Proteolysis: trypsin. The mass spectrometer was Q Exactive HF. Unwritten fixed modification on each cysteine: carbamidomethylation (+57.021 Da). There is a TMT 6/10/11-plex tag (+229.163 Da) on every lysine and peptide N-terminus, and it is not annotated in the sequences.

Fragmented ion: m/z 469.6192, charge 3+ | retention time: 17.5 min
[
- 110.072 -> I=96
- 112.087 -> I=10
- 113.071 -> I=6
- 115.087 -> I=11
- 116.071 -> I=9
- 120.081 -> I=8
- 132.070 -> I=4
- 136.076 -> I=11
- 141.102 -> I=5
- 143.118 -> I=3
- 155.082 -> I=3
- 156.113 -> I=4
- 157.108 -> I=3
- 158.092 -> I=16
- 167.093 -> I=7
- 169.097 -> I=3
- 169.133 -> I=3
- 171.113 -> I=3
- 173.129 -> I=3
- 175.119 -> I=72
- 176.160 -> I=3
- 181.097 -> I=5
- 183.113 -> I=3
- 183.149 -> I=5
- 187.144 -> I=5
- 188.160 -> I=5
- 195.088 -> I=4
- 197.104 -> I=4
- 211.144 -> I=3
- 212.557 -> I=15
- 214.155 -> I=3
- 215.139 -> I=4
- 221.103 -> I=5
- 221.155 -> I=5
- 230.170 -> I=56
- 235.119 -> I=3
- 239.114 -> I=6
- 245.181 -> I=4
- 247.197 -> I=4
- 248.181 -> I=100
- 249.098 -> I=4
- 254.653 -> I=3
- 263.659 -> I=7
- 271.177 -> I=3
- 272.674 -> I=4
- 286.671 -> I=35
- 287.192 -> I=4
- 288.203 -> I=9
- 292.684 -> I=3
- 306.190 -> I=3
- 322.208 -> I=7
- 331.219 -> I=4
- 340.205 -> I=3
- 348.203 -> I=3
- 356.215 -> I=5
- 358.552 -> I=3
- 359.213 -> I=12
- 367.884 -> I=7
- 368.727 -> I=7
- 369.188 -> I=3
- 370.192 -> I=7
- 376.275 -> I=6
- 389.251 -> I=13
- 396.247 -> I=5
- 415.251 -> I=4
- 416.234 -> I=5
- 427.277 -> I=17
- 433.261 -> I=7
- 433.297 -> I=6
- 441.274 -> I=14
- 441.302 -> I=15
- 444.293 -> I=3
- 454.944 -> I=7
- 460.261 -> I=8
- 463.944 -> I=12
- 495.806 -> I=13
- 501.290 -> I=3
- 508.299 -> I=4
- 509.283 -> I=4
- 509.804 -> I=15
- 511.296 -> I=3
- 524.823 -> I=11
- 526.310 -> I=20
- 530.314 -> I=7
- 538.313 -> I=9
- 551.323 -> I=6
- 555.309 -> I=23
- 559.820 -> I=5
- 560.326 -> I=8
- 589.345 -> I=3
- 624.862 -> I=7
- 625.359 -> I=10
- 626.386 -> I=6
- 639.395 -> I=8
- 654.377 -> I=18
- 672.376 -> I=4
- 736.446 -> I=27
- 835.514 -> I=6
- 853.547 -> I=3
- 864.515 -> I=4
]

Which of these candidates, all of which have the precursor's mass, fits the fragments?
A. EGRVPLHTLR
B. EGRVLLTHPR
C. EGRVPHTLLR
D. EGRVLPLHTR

A fits best. Tally of matched b and y ions: 16 for A, 8 for B, 11 for C and 11 for D.

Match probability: 99%
Peak labels:
175.119 → y1
288.203 → y2
389.251 → y3
526.310 → y4
263.659 → y4++
639.395 → y5
736.446 → y6
368.727 → y6++
835.514 → y7
524.823 → y9++
359.213 → b1
416.234 → b2
286.671 → b3++
441.274 → b6++
509.804 → b7++
560.326 → b8++
157.108 → y1-H2O
158.092 → y1-NH3
271.177 → y2-NH3
508.299 → y4-H2O
509.283 → y4-NH3
254.653 → y4-H2O++
555.309 → b3-NH3
654.377 → b4-NH3
864.515 → b6-NH3
501.290 → b7-NH3++
551.323 → b8-H2O++
331.219 → a1
463.944 → precursor-NH3+++
183.149 → int PL-CO
187.144 → int TL-CO
211.144 → int PL
215.139 → int TL
221.103 → int HT-H2O
239.114 → int HT
348.203 → int PLH
110.072 → imm H
112.087 → imm R-NH3
230.170 → cleaved tag